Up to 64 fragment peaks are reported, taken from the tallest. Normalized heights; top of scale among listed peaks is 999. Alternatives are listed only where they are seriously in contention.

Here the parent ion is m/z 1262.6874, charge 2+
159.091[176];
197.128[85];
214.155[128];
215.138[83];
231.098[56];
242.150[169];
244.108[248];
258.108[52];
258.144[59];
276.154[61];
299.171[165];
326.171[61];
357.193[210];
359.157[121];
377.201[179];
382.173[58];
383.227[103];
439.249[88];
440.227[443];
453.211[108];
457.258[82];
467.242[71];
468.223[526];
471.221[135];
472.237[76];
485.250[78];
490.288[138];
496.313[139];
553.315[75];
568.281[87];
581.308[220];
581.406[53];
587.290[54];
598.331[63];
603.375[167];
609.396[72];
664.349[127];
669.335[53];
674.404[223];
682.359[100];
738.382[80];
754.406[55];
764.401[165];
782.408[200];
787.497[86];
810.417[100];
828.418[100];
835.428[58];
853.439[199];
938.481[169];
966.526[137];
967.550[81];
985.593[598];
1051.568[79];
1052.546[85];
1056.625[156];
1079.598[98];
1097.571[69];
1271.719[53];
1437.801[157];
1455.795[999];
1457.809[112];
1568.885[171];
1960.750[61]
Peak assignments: y(2) = 276.15 | y(3) = 377.20 | y(4) = 490.29 | y(5) = 603.38 | y(6) = 674.40 | y(7) = 787.50 | y(9) = 985.59 | y(10) = 1056.63 | y(13) = 1271.72 | y(15) = 1455.80 | y(16) = 1568.89 | b(2) = 242.15 | b(3) = 299.17 | b(4) = 485.25 | b(5) = 598.33 | b(7) = 828.42 | y(2)-H2O = 258.14 | y(15)-H2O = 1437.80 | b(4)-H2O = 467.24 | b(4)-NH3 = 468.22 | b(5)-NH3 = 581.31 | b(6)-NH3 = 682.36 | b(7)-H2O = 810.42 | b(8)-H2O = 938.48 | b(9)-H2O = 1051.57 | b(9)-NH3 = 1052.55 | a(2) = 214.16 | a(4) = 457.26 | internal-LT-H2O = 197.13 | internal-LT = 215.14 | internal-TE = 231.10 | internal-GW = 244.11 | internal-EQ = 258.11 | internal-IGW = 357.19 | internal-TEQ = 359.16 | internal-APTL = 383.23 | internal-PSGGTA = 471.22 | internal-LTEQ = 472.24 | internal-PTLAL = 496.31 | internal-PTLALL = 609.40 | immonium W = 159.09
Peptide call: QIGWLTEQLPSGGTAPTLALLTEK, probability 99%
Elemental formula: C114H186N28O36
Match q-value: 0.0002
Precursor neutral mass: 2523.360 Da
Stretches of unproven order: Q1-I2, T6-E7, P10-S11, G12-T14, P16-T17, E23-K24

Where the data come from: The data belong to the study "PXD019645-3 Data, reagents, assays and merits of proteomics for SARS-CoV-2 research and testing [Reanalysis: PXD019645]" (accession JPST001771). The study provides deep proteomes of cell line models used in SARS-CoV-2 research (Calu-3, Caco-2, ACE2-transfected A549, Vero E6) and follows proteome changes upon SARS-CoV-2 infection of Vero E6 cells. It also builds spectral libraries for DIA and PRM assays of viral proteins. Cell lysates digested, peptides fractionated into many fractions (possibly stable isotope labelled), analysed by LC-MS/MS on an Orbitrap Fusion Lumos; reanalysed with MaxQuant. Recorded for this sample: material: cells. Peptides were produced with trypsin as the protease. Instrument | Orbitrap Fusion Lumos.